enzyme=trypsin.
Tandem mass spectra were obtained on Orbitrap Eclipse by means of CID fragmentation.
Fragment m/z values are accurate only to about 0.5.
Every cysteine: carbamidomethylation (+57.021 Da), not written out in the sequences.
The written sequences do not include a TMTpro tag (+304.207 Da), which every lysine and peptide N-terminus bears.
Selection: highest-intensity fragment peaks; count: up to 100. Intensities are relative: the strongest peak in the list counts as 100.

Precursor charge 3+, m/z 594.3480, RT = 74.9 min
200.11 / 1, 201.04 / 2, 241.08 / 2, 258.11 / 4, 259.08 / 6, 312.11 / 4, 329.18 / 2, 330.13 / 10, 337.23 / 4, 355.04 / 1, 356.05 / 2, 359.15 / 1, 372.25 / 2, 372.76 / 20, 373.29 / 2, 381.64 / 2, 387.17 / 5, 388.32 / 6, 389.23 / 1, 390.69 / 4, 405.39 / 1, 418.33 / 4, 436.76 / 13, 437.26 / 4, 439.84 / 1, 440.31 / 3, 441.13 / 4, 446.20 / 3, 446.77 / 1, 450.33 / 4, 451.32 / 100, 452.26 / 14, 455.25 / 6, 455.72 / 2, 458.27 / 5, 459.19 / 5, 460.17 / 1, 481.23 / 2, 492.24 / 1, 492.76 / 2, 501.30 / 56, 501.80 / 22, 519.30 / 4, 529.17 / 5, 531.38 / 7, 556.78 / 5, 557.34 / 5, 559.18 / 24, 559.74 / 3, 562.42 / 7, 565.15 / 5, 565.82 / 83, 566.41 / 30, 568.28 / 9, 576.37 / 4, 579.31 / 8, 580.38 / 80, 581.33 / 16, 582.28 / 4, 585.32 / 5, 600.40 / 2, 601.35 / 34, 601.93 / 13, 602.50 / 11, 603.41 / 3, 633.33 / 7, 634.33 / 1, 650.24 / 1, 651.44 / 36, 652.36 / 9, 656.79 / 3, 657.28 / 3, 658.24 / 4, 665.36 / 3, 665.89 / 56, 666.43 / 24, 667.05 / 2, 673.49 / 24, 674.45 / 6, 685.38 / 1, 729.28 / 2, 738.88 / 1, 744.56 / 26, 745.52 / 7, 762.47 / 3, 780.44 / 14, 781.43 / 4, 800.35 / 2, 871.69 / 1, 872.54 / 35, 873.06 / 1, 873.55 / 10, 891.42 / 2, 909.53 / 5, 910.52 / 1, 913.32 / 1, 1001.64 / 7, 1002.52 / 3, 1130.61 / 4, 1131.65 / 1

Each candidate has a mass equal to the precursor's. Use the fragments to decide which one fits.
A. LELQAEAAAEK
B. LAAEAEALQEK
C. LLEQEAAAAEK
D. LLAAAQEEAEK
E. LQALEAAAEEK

LLAAAQEEAEK, listed as D. Matched b and y ions stand at 5 for A, 5 for B, 6 for C, 16 for D and 7 for E.

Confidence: 99%
Marked peaks: b5++ (372.76); b1+ (418.33); b6++ (436.76); y1+ (451.32); y1+ isotope (452.26); y5++ (455.25); b7++ (501.30); y6++ (519.30); b2+ (531.38); y2-H2O+ (562.42); b8++ (565.82); y2+ (580.38); y2+ isotope (581.33); b9++ (601.35); y3+ (651.44); y3+ isotope (652.36); b10++ (665.89); b4+ (673.49); b4+ isotope (674.45); b5+ (744.56); b5+ isotope (745.52); y4-H2O+ (762.47); y4+ (780.44); y4+ isotope (781.43); b6+ (872.54); y5+ (909.53); y5+ isotope (910.52); b7+ (1001.64); b7+ isotope (1002.52); b8+ (1130.61); b8+ isotope (1131.65)